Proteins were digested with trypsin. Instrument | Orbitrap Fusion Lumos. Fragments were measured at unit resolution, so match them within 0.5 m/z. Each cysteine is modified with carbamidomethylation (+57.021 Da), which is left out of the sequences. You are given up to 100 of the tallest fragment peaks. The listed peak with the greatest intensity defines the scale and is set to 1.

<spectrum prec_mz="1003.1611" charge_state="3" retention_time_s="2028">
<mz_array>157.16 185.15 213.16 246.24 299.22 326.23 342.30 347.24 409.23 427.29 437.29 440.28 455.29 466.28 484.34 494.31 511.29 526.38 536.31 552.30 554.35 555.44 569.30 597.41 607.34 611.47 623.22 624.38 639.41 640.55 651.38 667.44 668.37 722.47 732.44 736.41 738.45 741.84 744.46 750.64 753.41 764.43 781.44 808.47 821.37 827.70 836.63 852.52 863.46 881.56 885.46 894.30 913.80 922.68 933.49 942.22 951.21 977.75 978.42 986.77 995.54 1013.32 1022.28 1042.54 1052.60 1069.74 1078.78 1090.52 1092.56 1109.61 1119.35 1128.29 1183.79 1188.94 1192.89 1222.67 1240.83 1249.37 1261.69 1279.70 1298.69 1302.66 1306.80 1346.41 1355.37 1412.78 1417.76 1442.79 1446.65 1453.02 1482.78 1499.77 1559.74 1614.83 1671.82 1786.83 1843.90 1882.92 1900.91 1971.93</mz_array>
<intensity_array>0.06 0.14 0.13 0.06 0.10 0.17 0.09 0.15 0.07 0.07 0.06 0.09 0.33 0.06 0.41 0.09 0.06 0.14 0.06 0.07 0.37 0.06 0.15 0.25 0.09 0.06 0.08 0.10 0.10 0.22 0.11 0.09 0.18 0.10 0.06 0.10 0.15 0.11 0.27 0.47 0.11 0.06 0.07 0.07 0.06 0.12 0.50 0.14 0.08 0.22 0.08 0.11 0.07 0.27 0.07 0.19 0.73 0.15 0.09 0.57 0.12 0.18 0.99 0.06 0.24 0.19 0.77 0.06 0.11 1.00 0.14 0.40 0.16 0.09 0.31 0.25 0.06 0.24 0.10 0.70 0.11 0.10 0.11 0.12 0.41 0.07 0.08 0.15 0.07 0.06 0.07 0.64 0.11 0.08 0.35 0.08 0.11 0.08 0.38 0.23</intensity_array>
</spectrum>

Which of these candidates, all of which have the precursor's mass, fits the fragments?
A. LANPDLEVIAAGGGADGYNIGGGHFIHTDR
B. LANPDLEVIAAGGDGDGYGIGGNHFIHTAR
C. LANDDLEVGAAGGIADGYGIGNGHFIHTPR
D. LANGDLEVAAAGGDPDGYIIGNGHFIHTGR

Candidate B. b and y ions matched in the spectrum: 23 for A, 42 for B, 13 for C and 3 for D.

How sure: near certain, 99%
Fragment annotation: 246.24 (y2); 347.24 (y3); 484.34 (y4); 597.41 (y5); 744.46 (y6); 881.56 (y7); 995.54 (y8); 1052.60 (y9); 1109.61 (y10); 1222.67 (y11); 1279.70 (y12); 640.55 (y12^2); 1442.79 (y13); 1499.77 (y14); 750.64 (y14^2); 1614.83 (y15); 1671.82 (y16); 836.63 (y16^2); 1786.83 (y17); 894.30 (y17^2); 1843.90 (y18); 922.68 (y18^2); 1900.91 (y19); 951.21 (y19^2); 1971.93 (y20); 986.77 (y20^2); 1022.28 (y21^2); 1078.78 (y22^2); 1128.29 (y23^2); 1192.89 (y24^2); 1249.37 (y25^2); 1306.80 (y26^2); 1355.37 (y27^2); 185.15 (b2); 299.22 (b3); 511.29 (b5); 624.38 (b6); 753.41 (b7); 852.52 (b8); 554.35 (b11^2); 611.47 (b13^2); 466.28 (y4-H2O); 863.46 (y7-H2O); 1092.56 (y10-NH3); 1261.69 (y12-H2O); 1482.78 (y14-NH3); 1882.92 (y19-H2O); 1069.74 (y22-H2O^2); 1183.79 (y24-H2O^2); 1346.41 (y27-H2O^2); 494.31 (b5-NH3); 607.34 (b6-NH3); 736.41 (b7-NH3); 1090.52 (b11-NH3); 942.22 (y19-H2O^2 or y28^3)